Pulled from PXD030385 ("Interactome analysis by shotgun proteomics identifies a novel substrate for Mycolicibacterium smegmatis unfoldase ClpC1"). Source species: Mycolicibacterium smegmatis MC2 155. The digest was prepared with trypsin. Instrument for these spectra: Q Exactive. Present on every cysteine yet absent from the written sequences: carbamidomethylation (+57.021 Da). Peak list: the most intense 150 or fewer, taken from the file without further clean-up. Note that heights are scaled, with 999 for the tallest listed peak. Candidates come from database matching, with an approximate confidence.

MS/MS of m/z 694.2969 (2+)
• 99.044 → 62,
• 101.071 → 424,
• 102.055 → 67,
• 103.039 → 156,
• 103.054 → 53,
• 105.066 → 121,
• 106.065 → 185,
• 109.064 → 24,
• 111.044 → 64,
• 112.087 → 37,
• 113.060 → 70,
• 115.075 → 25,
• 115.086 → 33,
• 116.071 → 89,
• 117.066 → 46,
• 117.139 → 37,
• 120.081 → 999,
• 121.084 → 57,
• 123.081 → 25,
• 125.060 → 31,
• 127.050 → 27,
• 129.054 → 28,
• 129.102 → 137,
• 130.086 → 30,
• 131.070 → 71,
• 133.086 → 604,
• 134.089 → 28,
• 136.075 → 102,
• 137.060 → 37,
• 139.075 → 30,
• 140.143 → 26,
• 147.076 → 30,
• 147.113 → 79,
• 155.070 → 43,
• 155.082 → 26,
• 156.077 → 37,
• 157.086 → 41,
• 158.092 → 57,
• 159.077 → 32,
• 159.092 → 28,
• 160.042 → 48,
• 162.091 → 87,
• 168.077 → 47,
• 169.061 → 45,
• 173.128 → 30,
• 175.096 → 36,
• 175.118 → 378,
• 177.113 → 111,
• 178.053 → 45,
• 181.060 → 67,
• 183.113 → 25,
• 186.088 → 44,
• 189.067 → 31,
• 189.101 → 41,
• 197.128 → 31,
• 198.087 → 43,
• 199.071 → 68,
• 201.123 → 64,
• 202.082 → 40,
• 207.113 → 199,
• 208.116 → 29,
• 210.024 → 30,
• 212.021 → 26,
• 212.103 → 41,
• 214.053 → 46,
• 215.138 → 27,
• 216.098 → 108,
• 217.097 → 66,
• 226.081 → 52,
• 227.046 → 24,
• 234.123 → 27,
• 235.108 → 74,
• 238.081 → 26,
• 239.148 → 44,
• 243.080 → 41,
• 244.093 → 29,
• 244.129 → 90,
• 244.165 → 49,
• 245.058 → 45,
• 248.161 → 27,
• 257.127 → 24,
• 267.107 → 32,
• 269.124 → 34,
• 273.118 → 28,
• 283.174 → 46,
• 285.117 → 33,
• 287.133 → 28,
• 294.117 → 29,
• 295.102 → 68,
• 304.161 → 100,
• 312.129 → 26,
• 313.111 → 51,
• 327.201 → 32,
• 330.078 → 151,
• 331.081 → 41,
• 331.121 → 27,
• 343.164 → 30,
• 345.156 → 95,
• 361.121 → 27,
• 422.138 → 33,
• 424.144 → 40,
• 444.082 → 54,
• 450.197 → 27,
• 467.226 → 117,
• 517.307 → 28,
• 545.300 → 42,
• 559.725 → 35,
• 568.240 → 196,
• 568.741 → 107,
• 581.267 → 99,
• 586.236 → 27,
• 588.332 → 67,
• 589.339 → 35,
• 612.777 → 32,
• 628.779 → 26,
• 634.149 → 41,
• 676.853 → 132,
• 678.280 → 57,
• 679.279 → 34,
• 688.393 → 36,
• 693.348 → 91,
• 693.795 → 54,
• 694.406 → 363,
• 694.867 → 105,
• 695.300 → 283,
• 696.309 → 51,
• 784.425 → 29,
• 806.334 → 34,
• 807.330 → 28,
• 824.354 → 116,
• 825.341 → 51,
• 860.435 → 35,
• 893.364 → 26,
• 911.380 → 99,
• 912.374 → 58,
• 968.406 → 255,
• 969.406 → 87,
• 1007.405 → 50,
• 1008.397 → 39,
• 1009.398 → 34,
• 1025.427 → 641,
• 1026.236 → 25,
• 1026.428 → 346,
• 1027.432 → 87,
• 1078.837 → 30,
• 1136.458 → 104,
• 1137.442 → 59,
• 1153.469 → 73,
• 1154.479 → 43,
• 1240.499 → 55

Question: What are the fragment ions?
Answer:
* 175.12 = y1+
* 304.16 = y2+
* 467.23 = y3+
* 581.27 = y4+
* 824.35 = y6+
* 911.38 = y7+
* 968.41 = y8+
* 1025.43 = y9+
* 235.11 = b2+
* 158.09 = y1-NH3+
* 287.13 = y2-NH3+
* 450.20 = y3-NH3+
* 678.28 = y5-NH3+
* 806.33 = y6-H2O+
* 893.36 = y7-H2O+
* 1007.41 = y9-H2O+
* 1136.46 = y10-NH3+
* 568.24 = y10-H2O++
* 217.10 = b2-H2O+
* 345.16 = b3-H2O+
* 207.11 = a2+
* 186.09 = internal QG
* 198.09 = internal SQ-H2O
* 202.08 = internal GGS
* 216.10 = internal SQ
* 226.08 = internal EN-H2O
* 244.09 = internal EN
* 273.12 = internal SQG
* 101.07 = imm Q
* 102.06 = imm E
* 112.09 = imm R-NH3
* 120.08 = imm F
* 136.08 = imm Y
* 121.08 = imm F M+1
* 208.12 = a2+ M+1
* 568.74 = y10-H2O++ M+1
* 679.28 = y5-NH3+ M+1
* 969.41 = y8+ M+1
* 1026.43 = y9+ M+1
* 1027.43 = y9+ M+2

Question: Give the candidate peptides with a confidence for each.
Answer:
1) FSQGGSENNYER [99%]

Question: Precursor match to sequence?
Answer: -0.6 ppm, based on a calculated m/z of 694.2973.

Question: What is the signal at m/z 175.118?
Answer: Identity of m/z 175.118: y1+ - the last residue (R), charge 1+.

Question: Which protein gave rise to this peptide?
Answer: ATP-dependent Clp protease ATP-binding subunit ClpC1 (clpC1, A0R574), residues 681 to 692.

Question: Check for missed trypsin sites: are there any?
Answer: Zero.